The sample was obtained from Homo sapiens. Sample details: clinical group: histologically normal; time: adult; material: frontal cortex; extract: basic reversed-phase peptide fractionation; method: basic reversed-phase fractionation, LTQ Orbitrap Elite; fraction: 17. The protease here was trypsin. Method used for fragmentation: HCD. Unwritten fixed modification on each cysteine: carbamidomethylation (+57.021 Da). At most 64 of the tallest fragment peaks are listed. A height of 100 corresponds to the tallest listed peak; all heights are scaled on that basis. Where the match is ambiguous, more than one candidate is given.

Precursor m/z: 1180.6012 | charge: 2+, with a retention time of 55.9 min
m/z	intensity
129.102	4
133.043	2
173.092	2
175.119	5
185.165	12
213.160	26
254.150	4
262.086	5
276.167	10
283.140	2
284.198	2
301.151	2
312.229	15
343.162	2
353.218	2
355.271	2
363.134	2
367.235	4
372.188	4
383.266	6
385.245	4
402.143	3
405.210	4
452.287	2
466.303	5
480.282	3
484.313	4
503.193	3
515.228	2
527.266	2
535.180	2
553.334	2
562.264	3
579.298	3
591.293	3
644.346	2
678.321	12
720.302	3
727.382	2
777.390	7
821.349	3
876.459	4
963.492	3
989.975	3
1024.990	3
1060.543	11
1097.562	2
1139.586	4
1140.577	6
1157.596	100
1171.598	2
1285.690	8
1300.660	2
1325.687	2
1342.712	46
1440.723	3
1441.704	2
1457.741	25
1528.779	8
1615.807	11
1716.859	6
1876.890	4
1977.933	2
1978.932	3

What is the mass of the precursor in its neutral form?
The expression (m/z − 1.00728) × 2 evaluates to 2359.188 Da.

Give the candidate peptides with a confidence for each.
VLVATCTSAN(deam)GKPPSVVSWETR, almost certain, 99%

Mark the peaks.
133.043 = imm(C(cam)), 173.092 = internal-AT, 175.119 = y1, 185.165 = a2, 213.160 = b2, 262.086 = internal-TC, 276.167 = y2, 284.198 = internal-LVA, 301.151 = internal-N(deam)GK, 312.229 = b3, 355.271 = a4, 363.134 = internal-TCT, 372.188 = internal-AN(deam)GK, 383.266 = b4, 385.245 = internal-LVAT, 405.210 = y3, 466.303 = b5-H2O, 480.282 = internal-PPSVV, 484.313 = b5, 591.293 = y4, 644.346 = b6, 678.321 = y5, 727.382 = b7-H2O, 777.390 = y6, 876.459 = y7, 963.492 = y8, 1024.990 = y19++, 1060.543 = y9, 1139.586 = y10-H2O, 1140.577 = y10-NH3, 1157.596 = y10, 1171.598 = precursor-H2O++, 1285.690 = y11, 1300.660 = b13, 1325.687 = y12-NH3, 1342.712 = y12, 1440.723 = y13-NH3, 1457.741 = y13, 1528.779 = y14, 1615.807 = y15, 1716.859 = y16, 1876.890 = y17, 1977.933 = y18, 1978.932 = y18 M+1

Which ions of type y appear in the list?
y1, y2, y3, y4, y5, y6, y7, y8, y9, y10, y11, y12, y13, y14, y15, y16, y17, y18 and y19.

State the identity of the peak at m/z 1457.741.
m/z 1457.741, ion y13, the last 13 residues (NGKPPSVVSWETR), charge 1+.

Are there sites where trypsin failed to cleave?
No site was missed.